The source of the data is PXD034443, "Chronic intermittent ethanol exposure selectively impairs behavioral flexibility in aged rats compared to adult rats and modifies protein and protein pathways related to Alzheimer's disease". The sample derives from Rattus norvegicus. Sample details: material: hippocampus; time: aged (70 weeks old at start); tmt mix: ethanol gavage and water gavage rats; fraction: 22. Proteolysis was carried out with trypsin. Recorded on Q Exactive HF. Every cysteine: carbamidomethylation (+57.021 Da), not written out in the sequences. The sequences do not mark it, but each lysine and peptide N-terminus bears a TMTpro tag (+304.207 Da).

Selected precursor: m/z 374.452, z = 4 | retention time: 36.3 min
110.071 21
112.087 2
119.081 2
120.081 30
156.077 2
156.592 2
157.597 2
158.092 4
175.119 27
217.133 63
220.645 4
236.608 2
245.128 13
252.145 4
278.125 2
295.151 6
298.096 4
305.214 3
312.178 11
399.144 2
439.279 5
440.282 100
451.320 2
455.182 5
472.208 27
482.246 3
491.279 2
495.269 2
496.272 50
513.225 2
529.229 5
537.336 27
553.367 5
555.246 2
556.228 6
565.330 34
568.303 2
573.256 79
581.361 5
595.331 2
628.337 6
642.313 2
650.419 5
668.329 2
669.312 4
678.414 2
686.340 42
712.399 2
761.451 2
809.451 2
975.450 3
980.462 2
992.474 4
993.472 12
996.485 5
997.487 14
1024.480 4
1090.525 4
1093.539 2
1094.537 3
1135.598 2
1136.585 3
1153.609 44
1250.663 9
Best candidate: PFPYITCHR (almost certain)
Mods: only the fixed ones; Elemental formula: C63[13C]7H104N16[15N]2O16S; Bond coverage: 5 of 8; Protein match: Drebrin (Dbn1, Q07266); Protein positions: 347-355
Peak assignments: 573.256 (y4), 686.340 (y5), 120.081 (imm F), 472.208 (y3), 175.119 (y1), 110.071 (imm H), 312.178 (y2), 295.151 (y2-NH3), 556.228 (y4-NH3), 455.182 (y3-NH3), 669.312 (y5-NH3), 158.092 (y1-NH3), 305.214 (tag ion), 555.246 (y4-H2O), 278.125 (y4-H2O^2+), 668.329 (y5-H2O), 809.451 (b4), 399.144 (internal-TCH), 112.087 (imm R-NH3), 156.592 (y2^2+), 236.608 (y3^2+)